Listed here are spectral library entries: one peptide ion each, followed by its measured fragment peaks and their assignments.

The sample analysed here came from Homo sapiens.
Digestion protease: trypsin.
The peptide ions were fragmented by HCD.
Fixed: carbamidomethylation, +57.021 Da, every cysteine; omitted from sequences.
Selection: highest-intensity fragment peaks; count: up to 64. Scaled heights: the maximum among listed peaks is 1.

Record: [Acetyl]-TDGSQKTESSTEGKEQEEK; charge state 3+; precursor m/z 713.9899
• 102.055;0.190 [Imm-E]
• 116.070;0.309 [a1]
• 129.102;0.461 [y1-H2O]
• 130.086;0.117 [y1-NH3]
• 147.113;0.291 [y1]
• 203.103;0.057 [y3^2+]
• 213.087;0.180
• 231.097;0.230 [a2]
• 240.133;0.111
• 241.081;0.291 [b2-H2O]
• 258.144;0.193 [y2-H2O]
• 259.092;0.219 [b2]
• 276.154;0.310 [y2]
• 298.103;0.108 [b3-H2O]
• 316.113;0.153 [b3]
• 385.135;0.077 [b4-H2O]
• 424.210;0.233 [y7^2+]
• 479.735;0.064
• 488.728;0.087 [y8^2+]
• 533.261;0.110 [y4]
• 539.256;0.144 [y9^2+]
• 572.268;0.083
• 582.769;0.098 [y10^2+]
• 626.288;0.145 [y11^2+]
• 627.959;0.258 [y17^3+]
• 662.297;0.261 [y5]
• 666.303;0.147 [y18^3+]
• 687.956;0.057
• 693.307;0.186
• 696.304;0.157
• 699.309;0.236
• 701.313;0.077
• 701.979;0.246
• 707.984;1.000 [precursor-H2O^3+]
• 741.333;0.254 [y13^2+]
• 760.347;0.087 [b7]
• 790.395;0.112 [y6]
• 805.377;0.336 [y14^2+]
• 847.413;0.611 [y7]
• 853.367;0.068
• 859.878;0.056
• 860.897;0.076 [y15-NH3^2+]
• 861.394;0.117 [y15-NH3^2+ isotope]
• 869.405;0.083 [y15^2+]
• 871.389;0.125
• 889.402;0.080
• 913.427;0.059
• 923.902;0.083 [b17-H2O^2+]
• 932.426;0.118 [y17-H2O^2+]
• 932.915;0.161
• 941.435;0.448 [y17^2+]
• 958.426;0.133
• 959.462;0.058
• 976.452;0.326 [y8]
• 990.440;0.057 [y18-NH3^2+]
• 998.950;0.173 [y18^2+]
• 1077.499;0.188 [y9]
• 1129.439;0.056
• 1164.532;0.115 [y10]
• 1182.824;0.067
• 1251.566;0.194 [y11]
• 1275.566;0.058
• 1380.610;0.075 [y12]
• 1481.656;0.063 [y13]
ID confidence: 99%

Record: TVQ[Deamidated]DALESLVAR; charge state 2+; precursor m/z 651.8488
• 155.118;0.017
• 157.133;0.017 [internal AL-CO]
• 173.128;0.980 [a2]
• 175.119;0.087 [y1]
• 183.112;0.018 [b2-H2O]
• 185.128;0.012 [internal AL]
• 185.164;0.013
• 187.144;0.015
• 199.070;0.014
• 201.123;0.387 [b2]
• 227.066;0.024
• 229.115;0.027
• 233.165;0.030
• 245.076;0.044 [internal Q[Deamidated]D]
• 246.156;0.090 [y2]
• 256.201;0.019
• 261.159;0.026
• 270.107;0.016
• 274.187;0.033
• 284.197;0.013 [internal LVA]
• 298.103;0.030
• 300.156;0.019 [internal DAL]
• 312.154;0.021 [b3-H2O]
• 316.113;0.065 [internal Q[Deamidated]DA]
• 330.165;0.064 [b3]
• 344.145;0.022 [internal VQ[Deamidated]D]
• 345.224;0.085 [y3]
• 369.177;0.014
• 381.139;0.015
• 383.191;0.044
• 399.146;0.029
• 401.202;0.018 [internal ALES]
• 411.184;0.028
• 427.181;0.019 [b4-H2O]
• 429.191;0.016
• 445.192;0.053 [b4]
• 458.307;0.065 [y4]
• 470.224;0.019
• 488.233;0.022 [a5]
• 498.218;0.077 [b5-H2O]
• 512.234;0.022
• 516.230;0.054 [b5]
• 545.339;0.320 [y5]
• 579.289;0.012
• 601.318;0.015 [y11^2+]
• 611.304;0.033 [b6-H2O]
• 629.313;0.021 [b6]
• 656.367;0.032 [y6-H2O]
• 657.379;0.016
• 660.380;0.013
• 674.382;0.475 [y6]
• 692.369;0.016
• 772.912;0.019
• 787.465;0.384 [y7]
• 807.933;0.013
• 808.435;0.016
• 817.466;0.021
• 832.427;0.060
• 858.502;0.288 [y8]
• 956.516;0.014
• 973.528;0.409 [y9]
• 1020.532;0.018
• 1084.560;0.101 [y10-H2O]
• 1102.571;1.000 [y10]
ID confidence: 99%

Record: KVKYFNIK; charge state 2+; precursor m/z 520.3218
• 120.082;0.059 [Imm-F]
• 129.103;1.000 [y1-H2O]
• 130.087;0.133 [y1-NH3]
• 136.076;0.039 [Imm-Y]
• 147.067;0.050
• 147.114;0.134 [y1]
• 149.046;0.270
• 150.046;0.040
• 167.057;0.030
• 183.151;0.142
• 200.141;0.028
• 210.162;0.049 [b2-H2O]
• 211.145;0.042 [b2-NH3]
• 221.086;0.096
• 223.065;0.050
• 225.045;0.037
• 228.172;0.078 [b2]
• 239.097;0.031
• 247.146;0.048
• 260.198;0.068 [y2]
• 262.120;0.091
• 265.021;0.032
• 267.001;0.028
• 274.157;0.037
• 281.053;0.768
• 283.147;0.026
• 299.064;0.770
• 301.061;0.151
• 311.142;0.054
• 326.968;0.100
• 328.966;0.026
• 341.021;0.056
• 344.979;0.138
• 346.976;0.045
• 357.217;0.032 [y3-NH3]
• 359.031;0.063
• 374.243;0.085 [y3]
• 375.205;0.046 [internal FNI]
• 415.040;0.069
• 416.040;0.075
• 417.039;0.039
• 421.231;0.020
• 425.185;0.120 [internal YFN]
• 493.251;0.016
• 501.321;0.075 [b4-H2O]
• 508.259;0.032
• 510.271;0.057
• 536.252;0.070
• 538.271;0.036 [internal YFNI]
• 621.345;0.029
• 638.372;0.041
• 649.342;0.079
• 666.364;0.111
• 684.377;0.286 [y5]
• 763.422;0.028 [b6-NH3]
• 765.433;0.029
• 780.445;0.035 [b6]
• 794.458;0.038
• 795.449;0.029 [y6-NH3]
• 812.472;0.309 [y6]
• 876.513;0.016
• 893.533;0.038 [b7]
• 894.531;0.052
• 911.541;0.143 [y7]
ID confidence: 99%

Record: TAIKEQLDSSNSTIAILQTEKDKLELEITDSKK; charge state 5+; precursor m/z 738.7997
• 129.102;0.375 [y1-H2O]
• 145.097;0.923 [a2]
• 147.112;0.137 [y1]
• 173.092;0.903 [b2]
• 187.144;0.116
• 202.082;0.165 [internal SN]
• 286.176;0.228 [b3]
• 362.240;0.214 [y3]
• 450.245;0.376 [b8^2+]
• 493.761;0.149 [b9^2+]
• 578.314;0.159 [y5]
• 614.313;0.154
• 628.810;0.120 [b12-H2O^2+]
• 637.815;0.223 [b12^2+]
• 671.374;0.523 [b6]
• 673.374;0.210 [y17^3+]
• 691.398;0.201 [y6]
• 711.066;0.171 [y18^3+]
• 727.399;0.282
• 731.795;0.120
• 732.393;0.130
• 734.745;0.671 [y19^3+]
• 735.079;1.000 [y19^3+ isotope]
• 735.597;0.137
• 735.735;0.152
• 772.442;0.529 [y20^3+]
• 784.456;0.253 [b7]
• 806.121;0.592 [y21^3+]
• 820.442;0.222 [y7]
• 829.463;0.122
• 835.133;0.652 [y22^3+]
• 852.203;0.117
• 852.456;0.169
• 867.472;0.181
• 871.717;0.164
• 871.969;0.126
• 873.148;0.370 [y23^3+]
• 875.721;0.115
• 875.970;0.234
• 876.220;0.330
• 880.225;0.282
• 880.477;0.580 [y15-NH3^2+]
• 880.724;0.491
• 888.983;0.282 [y15^2+]
• 896.489;0.169
• 898.238;0.160
• 899.483;0.344 [b8]
• 902.159;0.200 [y24^3+]
• 925.497;0.154
• 931.168;0.201 [y25^3+]
• 933.525;0.187 [y8]
• 944.502;0.175 [y16-NH3^2+]
• 953.011;0.377 [y16^2+]
• 963.835;0.146
• 969.510;0.212 [y26^3+]
• 986.513;0.167 [b9]
• 1009.021;0.126
• 1009.551;0.627 [y17^2+]
• 1062.566;0.155 [y9]
• 1066.094;0.341 [y18^2+]
• 1073.543;0.140 [b10]
• 1101.615;0.727 [y19^2+]
• 1158.157;0.267 [y20^2+]
• 1208.678;0.135 [y21^2+]
ID confidence: 99%